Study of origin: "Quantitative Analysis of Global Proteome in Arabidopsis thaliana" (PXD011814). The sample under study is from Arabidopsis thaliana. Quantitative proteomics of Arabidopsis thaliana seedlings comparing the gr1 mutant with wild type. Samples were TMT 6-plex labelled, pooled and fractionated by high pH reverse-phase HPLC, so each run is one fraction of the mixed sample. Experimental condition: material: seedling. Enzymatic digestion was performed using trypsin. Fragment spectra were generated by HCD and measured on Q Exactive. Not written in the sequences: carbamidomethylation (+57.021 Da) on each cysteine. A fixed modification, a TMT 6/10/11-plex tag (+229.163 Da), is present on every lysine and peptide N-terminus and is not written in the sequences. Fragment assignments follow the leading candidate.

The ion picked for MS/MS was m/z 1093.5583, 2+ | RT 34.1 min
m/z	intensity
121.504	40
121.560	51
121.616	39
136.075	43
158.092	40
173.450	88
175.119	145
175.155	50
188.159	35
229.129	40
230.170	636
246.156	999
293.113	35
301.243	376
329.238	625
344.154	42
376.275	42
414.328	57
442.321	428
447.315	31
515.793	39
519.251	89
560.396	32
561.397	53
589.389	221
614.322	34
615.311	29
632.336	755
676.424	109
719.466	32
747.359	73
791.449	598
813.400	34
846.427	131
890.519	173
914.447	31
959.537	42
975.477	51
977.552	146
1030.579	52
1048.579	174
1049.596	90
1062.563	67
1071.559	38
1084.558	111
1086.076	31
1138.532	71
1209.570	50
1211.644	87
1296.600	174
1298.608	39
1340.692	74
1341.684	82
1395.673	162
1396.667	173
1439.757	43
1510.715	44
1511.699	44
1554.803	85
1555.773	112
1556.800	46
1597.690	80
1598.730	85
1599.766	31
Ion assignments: 175.12: y1 +R, 246.16: y2 +A, 519.25: y5 +GTD, 632.34: y6 +L, 747.36: y7 +D, 846.43: y8 +V, 975.48: y9 +E, 1138.53: y10 +Y, 1209.57: y11 +A, 1296.60: y12 +S, 1395.67: y13 +V, 1510.72: y14 +D, 329.24: b1 +V, 442.32: b2 +L, 589.39: b3 +F, 676.42: b4 +S, 791.45: b5 +D, 890.52: b6 +V, 977.55: b7 +S, 1048.58: b8 +A, 1211.64: b9 +Y, 1340.69: b10 +E, 1439.76: b11 +V, 1554.80: b12 +D, 158.09: y1-NH3, 229.13: y2-NH3, 344.15: y3-NH3, 614.32: y6-H2O, 615.31: y6-NH3, 959.54: b7-H2O, 1030.58: b8-H2O, 301.24: a1, 414.33: a2, 561.40: a3, 1084.56: precursor-H2O²⁺, 293.11: internal YE, 136.08: imm Y, 230.17: cleaved tag, 1341.68: b10 isotope, 1396.67: y13 isotope
Interpretation: VLFSDVSAYEVDLGTDAR (near certain)
Monoisotopic mass: 2185.1106 Da; Mass error: -3.9 ppm; Explained intensity: 86%; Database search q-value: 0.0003